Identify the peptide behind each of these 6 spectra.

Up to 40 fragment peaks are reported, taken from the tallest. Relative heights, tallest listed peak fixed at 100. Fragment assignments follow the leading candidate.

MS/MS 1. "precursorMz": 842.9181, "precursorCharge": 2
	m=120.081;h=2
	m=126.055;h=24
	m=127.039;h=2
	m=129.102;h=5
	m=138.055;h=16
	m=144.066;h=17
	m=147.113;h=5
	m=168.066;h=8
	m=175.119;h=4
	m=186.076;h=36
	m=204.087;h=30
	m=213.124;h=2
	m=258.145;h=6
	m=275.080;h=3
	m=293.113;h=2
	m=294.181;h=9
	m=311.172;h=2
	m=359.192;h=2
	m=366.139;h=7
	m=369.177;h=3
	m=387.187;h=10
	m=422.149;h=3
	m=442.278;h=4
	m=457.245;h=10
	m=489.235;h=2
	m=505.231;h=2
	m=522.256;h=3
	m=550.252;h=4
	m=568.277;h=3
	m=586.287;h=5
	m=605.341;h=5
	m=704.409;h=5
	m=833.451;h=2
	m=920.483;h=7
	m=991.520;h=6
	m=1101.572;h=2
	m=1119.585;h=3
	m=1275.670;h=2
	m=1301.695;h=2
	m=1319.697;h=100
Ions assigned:
| m/z | ion |
|---|---|
| 175.119 | y1 |
| 442.278 | y4 |
| 605.341 | y5 |
| 704.409 | y6 |
| 833.451 | y7 |
| 920.483 | y8 |
| 991.520 | y9 |
| 1119.585 | y10 |
| 1101.572 | y10-H2O |
| 311.172 | b3-H2O |
| 138.055 | ox HexNAc fragment |
| 144.066 | ox HexNAc fragment |
| 168.066 | ox HexNAc-2H2O |
| 186.076 | ox HexNAc-H2O |
| 204.087 | ox HexNAc |
| 366.139 | ox HexHexNAc |
| 1319.697 | Y0 |
| 387.187 | int. ASEV |
Candidate sequences:
#1 VTQASEVYGPIR + O-linked sugar of composition HexNAc1Hex1 (+365.132 Da) (site open) (90%)

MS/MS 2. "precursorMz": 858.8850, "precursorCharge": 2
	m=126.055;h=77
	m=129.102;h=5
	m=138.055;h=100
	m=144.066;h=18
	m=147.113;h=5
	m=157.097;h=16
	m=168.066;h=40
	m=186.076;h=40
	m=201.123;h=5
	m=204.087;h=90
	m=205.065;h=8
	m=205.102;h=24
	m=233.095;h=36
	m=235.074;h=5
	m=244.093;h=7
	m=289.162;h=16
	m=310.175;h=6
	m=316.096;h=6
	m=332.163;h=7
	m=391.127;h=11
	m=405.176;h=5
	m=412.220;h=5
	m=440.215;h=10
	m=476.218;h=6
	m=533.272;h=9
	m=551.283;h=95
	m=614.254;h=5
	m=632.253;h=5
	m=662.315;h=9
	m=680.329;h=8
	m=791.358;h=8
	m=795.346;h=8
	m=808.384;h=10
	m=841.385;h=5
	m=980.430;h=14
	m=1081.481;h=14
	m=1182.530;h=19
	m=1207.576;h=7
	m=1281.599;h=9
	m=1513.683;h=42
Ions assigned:
| m/z | ion |
|---|---|
| 147.113 | y1 |
| 310.175 | y2 |
| 551.283 | y5 |
| 680.329 | y6 |
| 808.384 | y7 |
| 980.430 | y9 |
| 1081.481 | y10 |
| 1182.530 | y11 |
| 1281.599 | y12 |
| 233.095 | b2 |
| 332.163 | b3 |
| 129.102 | y1-H2O |
| 533.272 | y5-H2O |
| 662.315 | y6-H2O |
| 791.358 | y7-NH3 |
| 205.102 | a2 |
| 138.055 | ox HexNAc fragment |
| 144.066 | ox HexNAc fragment |
| 168.066 | ox HexNAc-2H2O |
| 186.076 | ox HexNAc-H2O |
| 204.087 | ox HexNAc |
| 1513.683 | Y0 |
| 201.123 | int. VT |
| 244.093 | int. DQ |
| 405.176 | int. PGSY |
Candidate sequences:
#1 TMVTTGDQEPGSYK and O-linked sugar of composition HexNAc1 (+203.079 Da), position not fixed by the fragments (90%)

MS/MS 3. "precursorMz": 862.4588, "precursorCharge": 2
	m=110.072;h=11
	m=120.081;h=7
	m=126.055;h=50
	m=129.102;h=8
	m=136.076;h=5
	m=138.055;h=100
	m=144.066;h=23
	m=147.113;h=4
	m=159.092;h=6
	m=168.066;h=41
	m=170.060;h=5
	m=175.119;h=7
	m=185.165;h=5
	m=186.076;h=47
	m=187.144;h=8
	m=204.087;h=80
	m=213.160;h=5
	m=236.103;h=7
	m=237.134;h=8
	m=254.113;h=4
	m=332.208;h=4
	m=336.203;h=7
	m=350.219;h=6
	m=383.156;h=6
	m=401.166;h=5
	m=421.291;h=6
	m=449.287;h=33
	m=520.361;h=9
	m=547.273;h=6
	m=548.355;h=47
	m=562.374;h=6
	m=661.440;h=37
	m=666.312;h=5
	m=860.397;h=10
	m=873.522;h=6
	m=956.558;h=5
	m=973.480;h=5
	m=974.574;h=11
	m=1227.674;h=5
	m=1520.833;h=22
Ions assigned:
| m/z | ion |
|---|---|
| 547.273 | y6 |
| 860.397 | y9 |
| 973.480 | y10 |
| 213.160 | b2 |
| 449.287 | b4 |
| 548.355 | b5 |
| 661.440 | b6 |
| 873.522 | b8 |
| 974.574 | b9 |
| 956.558 | b9-H2O |
| 185.165 | a2 |
| 421.291 | a4 |
| 520.361 | a5 |
| 138.055 | ox HexNAc fragment |
| 144.066 | ox HexNAc fragment |
| 168.066 | ox HexNAc-2H2O |
| 186.076 | ox HexNAc-H2O |
| 204.087 | ox HexNAc |
| 1520.833 | Y0 |
| 237.134 | int. VH |
| 336.203 | int. VHV |
| 350.219 | int. IVH |
| 110.072 | imm(H) |
Candidate sequences:
#1 VIVHVLPDTPTSATA plus O-linked sugar of composition HexNAc1 (+203.079 Da), site not determined (90%)

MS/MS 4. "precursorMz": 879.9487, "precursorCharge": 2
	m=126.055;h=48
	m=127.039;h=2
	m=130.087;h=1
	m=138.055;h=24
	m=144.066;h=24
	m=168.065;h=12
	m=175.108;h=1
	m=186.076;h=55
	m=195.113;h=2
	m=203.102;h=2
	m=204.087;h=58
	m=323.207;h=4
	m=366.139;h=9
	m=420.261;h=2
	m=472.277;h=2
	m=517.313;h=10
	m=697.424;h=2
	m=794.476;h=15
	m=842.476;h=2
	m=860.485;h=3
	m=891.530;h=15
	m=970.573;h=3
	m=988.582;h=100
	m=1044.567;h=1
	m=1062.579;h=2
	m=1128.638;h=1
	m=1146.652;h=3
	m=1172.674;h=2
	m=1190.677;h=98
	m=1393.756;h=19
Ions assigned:
| m/z | ion |
|---|---|
| 472.277 | y4 |
| 697.424 | y6 |
| 794.476 | y7 |
| 891.530 | y8 |
| 988.582 | y9 |
| 203.102 | b2 |
| 1044.567 | b10 |
| 130.087 | y1-NH3 |
| 970.573 | y9-H2O |
| 175.108 | a2 |
| 138.055 | ox HexNAc fragment |
| 144.066 | ox HexNAc fragment |
| 168.065 | ox HexNAc-2H2O |
| 186.076 | ox HexNAc-H2O |
| 204.087 | ox HexNAc |
| 366.139 | ox HexHexNAc |
| 1190.677 | Y0 |
| 1393.756 | Y1 |
| 195.113 | int. PP |
| 323.207 | int. PPK |
| 420.261 | int. PPPK |
| 517.313 | int. PPPPK |
Candidate sequences:
#1 TTPPPPKPVEK with O-linked sugar of composition HexNAc2Hex1 (+568.212 Da) (unlocalised) (90%)

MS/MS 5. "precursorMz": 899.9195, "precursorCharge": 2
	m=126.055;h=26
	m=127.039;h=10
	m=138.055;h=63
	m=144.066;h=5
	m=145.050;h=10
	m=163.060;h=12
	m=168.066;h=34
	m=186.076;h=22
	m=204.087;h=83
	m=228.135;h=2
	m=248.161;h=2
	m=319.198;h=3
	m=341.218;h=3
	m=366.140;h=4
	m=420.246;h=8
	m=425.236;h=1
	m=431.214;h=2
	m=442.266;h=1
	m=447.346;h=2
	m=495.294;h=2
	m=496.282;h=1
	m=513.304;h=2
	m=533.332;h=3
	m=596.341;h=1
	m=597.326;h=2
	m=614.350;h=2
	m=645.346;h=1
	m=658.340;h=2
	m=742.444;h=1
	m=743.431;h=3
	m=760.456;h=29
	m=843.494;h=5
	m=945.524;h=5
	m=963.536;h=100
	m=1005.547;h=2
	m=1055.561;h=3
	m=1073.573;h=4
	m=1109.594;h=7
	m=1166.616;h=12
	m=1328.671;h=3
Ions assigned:
| m/z | ion |
|---|---|
| 248.161 | y2 |
| 319.198 | y3 |
| 420.246 | y4 |
| 533.332 | y5 |
| 228.135 | b2 |
| 341.218 | b3 |
| 442.266 | b4 |
| 513.304 | b5 |
| 614.350 | b6 |
| 425.236 | b4-NH3 |
| 495.294 | b5-H2O |
| 496.282 | b5-NH3 |
| 596.341 | b6-H2O |
| 597.326 | b6-NH3 |
| 138.055 | ox HexNAc fragment |
| 144.066 | ox HexNAc fragment |
| 168.066 | ox HexNAc-2H2O |
| 186.076 | ox HexNAc-H2O |
| 204.087 | ox HexNAc |
| 366.140 | ox HexHexNAc |
| 760.456 | Y0 |
| 963.536 | Y1 |
| 1109.594 | Y1+Fuc |
| 1166.616 | Y2 |
| 1328.671 | Y3 |
Candidate sequences:
#1 LN[Glycan:HexNAc2Hex3Fuc1]ITATK (90%)
Intensity explained: 82%

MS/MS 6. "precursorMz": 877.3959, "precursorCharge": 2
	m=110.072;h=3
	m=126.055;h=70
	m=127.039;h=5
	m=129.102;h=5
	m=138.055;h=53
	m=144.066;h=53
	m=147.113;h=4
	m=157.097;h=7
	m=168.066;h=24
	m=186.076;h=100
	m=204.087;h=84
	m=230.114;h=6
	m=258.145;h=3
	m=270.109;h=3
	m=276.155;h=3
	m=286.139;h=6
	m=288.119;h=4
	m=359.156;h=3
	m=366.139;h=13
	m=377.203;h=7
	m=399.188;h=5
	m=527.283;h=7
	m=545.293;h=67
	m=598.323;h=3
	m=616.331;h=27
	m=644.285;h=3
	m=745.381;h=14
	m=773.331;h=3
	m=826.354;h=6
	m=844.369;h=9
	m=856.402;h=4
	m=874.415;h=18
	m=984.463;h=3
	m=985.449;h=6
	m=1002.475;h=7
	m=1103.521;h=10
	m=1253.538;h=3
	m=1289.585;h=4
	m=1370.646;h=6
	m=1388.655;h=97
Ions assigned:
| m/z | ion |
|---|---|
| 147.113 | y1 |
| 276.155 | y2 |
| 377.203 | y3 |
| 545.293 | y5 |
| 616.331 | y6 |
| 874.415 | y8 |
| 1002.475 | y9 |
| 1103.521 | y10 |
| 1289.585 | y12 |
| 157.097 | b2 |
| 286.139 | b3 |
| 644.285 | b6 |
| 773.331 | b7 |
| 844.369 | b8 |
| 527.283 | y5-H2O |
| 598.323 | y6-H2O |
| 856.402 | y8-H2O |
| 984.463 | y9-H2O |
| 985.449 | y9-NH3 |
| 826.354 | b8-H2O |
| 129.102 | a2 |
| 258.145 | a3 |
| 138.055 | ox HexNAc fragment |
| 144.066 | ox HexNAc fragment |
| 168.066 | ox HexNAc-2H2O |
| 186.076 | ox HexNAc-H2O |
| 204.087 | ox HexNAc |
| 366.139 | ox HexHexNAc |
| 1388.655 | Y0 |
| 230.114 | int. TQ |
| 270.109 | int. GET-H2O |
| 288.119 | int. GET |
| 359.156 | int. ETQ |
| 399.188 | int. PATE |
Candidate sequences:
#1 VGETQEEAPATEK + O-linked sugar of composition HexNAc1Hex1 (+365.132 Da) (site open) (90%)

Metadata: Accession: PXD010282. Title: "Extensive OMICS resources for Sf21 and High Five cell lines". The study covers Spodoptera frugiperda and Trichoplusia ni. The proteins were cleaved with trypsin. Note that fragments of known charge are reported as if singly charged.